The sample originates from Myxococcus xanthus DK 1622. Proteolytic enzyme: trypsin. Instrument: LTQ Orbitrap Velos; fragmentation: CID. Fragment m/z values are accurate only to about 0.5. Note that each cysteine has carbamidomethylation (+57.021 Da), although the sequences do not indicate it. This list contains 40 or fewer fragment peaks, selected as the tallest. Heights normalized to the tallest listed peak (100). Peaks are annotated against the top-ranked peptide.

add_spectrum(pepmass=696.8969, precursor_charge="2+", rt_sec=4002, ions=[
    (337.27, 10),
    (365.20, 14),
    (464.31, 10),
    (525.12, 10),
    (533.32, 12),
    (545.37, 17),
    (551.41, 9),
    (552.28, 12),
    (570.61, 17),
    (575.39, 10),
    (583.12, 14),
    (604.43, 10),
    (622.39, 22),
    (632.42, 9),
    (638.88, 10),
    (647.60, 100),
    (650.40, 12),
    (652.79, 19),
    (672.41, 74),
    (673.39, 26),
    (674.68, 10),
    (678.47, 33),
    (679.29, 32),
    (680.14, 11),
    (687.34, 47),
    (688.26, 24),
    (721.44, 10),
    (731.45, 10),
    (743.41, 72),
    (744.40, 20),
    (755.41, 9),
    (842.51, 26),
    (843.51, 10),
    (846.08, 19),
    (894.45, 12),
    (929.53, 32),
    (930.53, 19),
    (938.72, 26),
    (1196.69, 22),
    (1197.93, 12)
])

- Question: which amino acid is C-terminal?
  R, arginine.

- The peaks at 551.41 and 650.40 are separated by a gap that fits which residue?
  The difference is 98.99, which corresponds to valine (V), residue mass 99.07.

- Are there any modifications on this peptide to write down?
  Negative.

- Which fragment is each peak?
  575.39 [y5], 672.41 [y6 +P], 743.41 [y7 +A], 842.51 [y8 +V], 929.53 [y9 +S], 570.61 [y11(2+) +PL], 1196.69 [y12 +G], 647.60 [y13(2+) +P], 464.31 [b5], 551.41 [b6 +S], 650.40 [b7 +V], 721.44 [b8 +A], 533.32 [b6-H2O], 632.42 [b7-H2O], 622.39 [a7], 673.39 [y6 M+1], 744.40 [y7 M+1], 843.51 [y8 M+1], 930.53 [y9 M+1]

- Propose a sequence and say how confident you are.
  VPGPLSVAPGETLR (very high, 99%)